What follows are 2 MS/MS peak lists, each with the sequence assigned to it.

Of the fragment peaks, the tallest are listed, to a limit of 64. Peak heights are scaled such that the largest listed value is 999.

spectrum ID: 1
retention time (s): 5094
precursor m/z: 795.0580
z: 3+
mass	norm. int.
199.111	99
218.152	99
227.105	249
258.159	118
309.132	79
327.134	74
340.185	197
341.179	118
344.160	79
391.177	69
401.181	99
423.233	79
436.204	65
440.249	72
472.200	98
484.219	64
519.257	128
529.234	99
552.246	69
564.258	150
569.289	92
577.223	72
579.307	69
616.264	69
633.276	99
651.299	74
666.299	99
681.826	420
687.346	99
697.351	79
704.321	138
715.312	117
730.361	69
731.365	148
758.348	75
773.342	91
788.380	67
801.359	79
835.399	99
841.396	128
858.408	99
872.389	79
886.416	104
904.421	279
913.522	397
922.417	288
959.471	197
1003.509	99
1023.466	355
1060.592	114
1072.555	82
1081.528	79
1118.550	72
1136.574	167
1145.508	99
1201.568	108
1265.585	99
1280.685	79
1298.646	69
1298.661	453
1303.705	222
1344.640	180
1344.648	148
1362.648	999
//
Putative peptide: GSQQYSALSVPELTQQM(+15.99)WDAK
Reliability: 0.90
Assignments: 218.152 y2; 519.257 y4; 666.299 y5; 1023.466 y8; 1265.585 y10; 1362.648 y11; 681.826 y11^2; 731.365 y12^2; 401.181 b4; 835.399 b8; 922.417 b9; 1118.550 b11; 730.361 y6-CH4SO; 959.471 y8-CH4SO; 1072.555 y9-CH4SO; 1298.646 y11-CH4SO; 1344.640 y11-H2O; 858.408 y15-NH3^2; 633.276 b6-H2O; 904.421 b9-H2O; 1003.509 b10-H2O; 344.160 int. SQQ

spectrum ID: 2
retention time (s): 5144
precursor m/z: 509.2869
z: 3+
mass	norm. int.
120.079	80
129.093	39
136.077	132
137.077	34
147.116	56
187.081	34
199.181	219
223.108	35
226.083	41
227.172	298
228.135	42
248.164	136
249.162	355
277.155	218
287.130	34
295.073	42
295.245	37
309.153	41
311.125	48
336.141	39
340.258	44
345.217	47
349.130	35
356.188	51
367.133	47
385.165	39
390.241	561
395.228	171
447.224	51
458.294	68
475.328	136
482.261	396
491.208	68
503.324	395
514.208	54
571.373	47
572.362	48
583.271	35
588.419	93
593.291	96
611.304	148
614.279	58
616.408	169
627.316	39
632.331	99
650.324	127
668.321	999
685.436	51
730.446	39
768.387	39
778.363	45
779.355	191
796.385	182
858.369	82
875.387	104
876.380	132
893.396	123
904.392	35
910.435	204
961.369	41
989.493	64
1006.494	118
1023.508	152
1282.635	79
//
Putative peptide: LLYLLNQGESFTK
Reliability: 0.99
Assignments: 147.116 y1; 248.164 y2; 395.228 y3; 482.261 y4; 611.304 y5; 668.321 y6; 796.385 y7; 910.435 y8; 1023.508 y9; 650.324 y11^2; 227.172 b2; 390.241 b3; 503.324 b4; 616.408 b5; 730.446 b6; 593.291 y5-H2O; 778.363 y7-H2O; 779.355 y7-NH3; 893.396 y8-NH3; 1006.494 y9-NH3; 1282.635 y11-NH3; 199.181 a2; 475.328 a4; 228.135 int. LN; 249.162 int. LY-CO; 277.155 int. LY; 120.079 immonium F; 136.077 immonium Y

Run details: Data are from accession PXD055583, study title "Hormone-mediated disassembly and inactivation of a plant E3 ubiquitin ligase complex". Species: Arabidopsis thaliana. Digestion: trypsin. Spectra from TripleTOF 5600.